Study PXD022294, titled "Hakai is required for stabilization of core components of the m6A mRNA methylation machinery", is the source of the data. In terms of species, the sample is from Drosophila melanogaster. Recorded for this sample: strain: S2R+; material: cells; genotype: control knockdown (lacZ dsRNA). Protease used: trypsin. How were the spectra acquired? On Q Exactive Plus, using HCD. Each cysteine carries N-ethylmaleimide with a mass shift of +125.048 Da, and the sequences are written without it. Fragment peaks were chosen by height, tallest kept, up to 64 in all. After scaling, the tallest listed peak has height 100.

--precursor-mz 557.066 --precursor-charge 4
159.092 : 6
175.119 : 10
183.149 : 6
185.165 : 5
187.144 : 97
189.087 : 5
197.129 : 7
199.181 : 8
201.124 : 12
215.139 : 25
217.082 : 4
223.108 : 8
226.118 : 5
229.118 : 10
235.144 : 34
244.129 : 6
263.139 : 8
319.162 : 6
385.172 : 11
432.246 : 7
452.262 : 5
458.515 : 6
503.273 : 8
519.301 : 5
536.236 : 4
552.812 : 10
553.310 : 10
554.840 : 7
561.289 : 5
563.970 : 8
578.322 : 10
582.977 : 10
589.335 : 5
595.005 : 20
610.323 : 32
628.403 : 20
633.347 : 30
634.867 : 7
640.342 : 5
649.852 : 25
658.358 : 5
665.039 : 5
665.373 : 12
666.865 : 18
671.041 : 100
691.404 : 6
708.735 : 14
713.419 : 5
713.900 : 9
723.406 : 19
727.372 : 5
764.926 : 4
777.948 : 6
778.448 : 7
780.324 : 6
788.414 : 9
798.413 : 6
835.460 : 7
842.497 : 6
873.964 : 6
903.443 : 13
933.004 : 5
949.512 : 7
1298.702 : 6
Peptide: TLLDLDKKPLGKDGGLELGDK
Match probability: 0.99
Formula: C98H169N25O33 | Calculated monoisotopic mass: 2224.2315 Da | Share of listed intensity explained: 55% | Cleavages seen: 13 of 20 | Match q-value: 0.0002 | From protein: Brahma associated protein 155 kDa (mor, Q9VF03) | Protein's organism: Drosophila melanogaster
What each peak is:
671.041,y19+++
187.144,a2
633.347,y18+++
649.852,y13++
215.139,b2
595.005,y17+++
708.735,y20+++
903.443,y9
201.124,LD-CO internal
552.812,precursor-NH3++++
229.118,LD internal
713.900,y14++
788.414,y8
432.246,y4
835.460,y16++
778.448,y15++ 13C
197.129,b2-H2O
949.512,y18++
777.948,y15++
244.129,y2-H2O
1298.702,y13
319.162,y3
561.289,y5